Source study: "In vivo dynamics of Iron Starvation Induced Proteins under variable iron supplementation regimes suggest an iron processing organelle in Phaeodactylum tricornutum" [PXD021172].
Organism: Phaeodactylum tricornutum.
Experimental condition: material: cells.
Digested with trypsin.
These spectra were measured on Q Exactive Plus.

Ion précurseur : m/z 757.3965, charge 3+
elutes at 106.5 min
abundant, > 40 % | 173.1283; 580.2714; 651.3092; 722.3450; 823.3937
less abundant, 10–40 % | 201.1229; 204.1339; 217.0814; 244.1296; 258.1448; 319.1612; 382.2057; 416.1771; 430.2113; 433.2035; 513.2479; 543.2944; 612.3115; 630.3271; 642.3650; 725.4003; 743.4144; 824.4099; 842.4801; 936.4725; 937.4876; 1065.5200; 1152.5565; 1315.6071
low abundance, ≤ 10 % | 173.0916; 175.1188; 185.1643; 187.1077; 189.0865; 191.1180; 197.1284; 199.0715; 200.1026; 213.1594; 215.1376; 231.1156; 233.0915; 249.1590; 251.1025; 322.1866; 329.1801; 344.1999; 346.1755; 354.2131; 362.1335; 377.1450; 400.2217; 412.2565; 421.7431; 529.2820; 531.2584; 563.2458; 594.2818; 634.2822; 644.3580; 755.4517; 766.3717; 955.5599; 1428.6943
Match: TVGAAMVLVLYSEITAAFNDK(cam), probability 65% / TVGAAMVLVLYSEITAAFND(cam)K, probability 10%
The fragments leave the site open.
Observed mass: 2269.168 Da
Ion assignments (top candidate):
ion	m/z
internal TA	173.0916
a2	173.1283
internal VL-CO	185.1643
y1-NH3	187.1077
internal SE-CO	189.0865
internal IT-H2O	197.1284
internal SE-H2O	199.0715
internal GAA	200.1026
b2	201.1229
y1	204.1339
internal VL	213.1594
internal IT	215.1376
internal SE	217.0814
internal MV	231.1156
internal YS-H2O	233.0915
internal TAA	244.1296
internal YS	251.1025
b3	258.1448
y2	319.1612
b4	329.1801
internal MVL	344.1999
internal FND	377.1450
b5-H2O	382.2057
b5	400.2217
y3-NH3	416.1771
y3	433.2035
b6-H2O	513.2479
b6	531.2584
y4-NH3	563.2458
y4	580.2714
b7-H2O	612.3115
b7	630.3271
y5-NH3	634.2822
y5	651.3092
y6	722.3450
b8-H2O	725.4003
b8	743.4144
y7	823.3937
b9	842.4801
y8	936.4725
b10	955.5599
y9	1065.5200
y10	1152.5565
y11	1315.6071
y12	1428.6943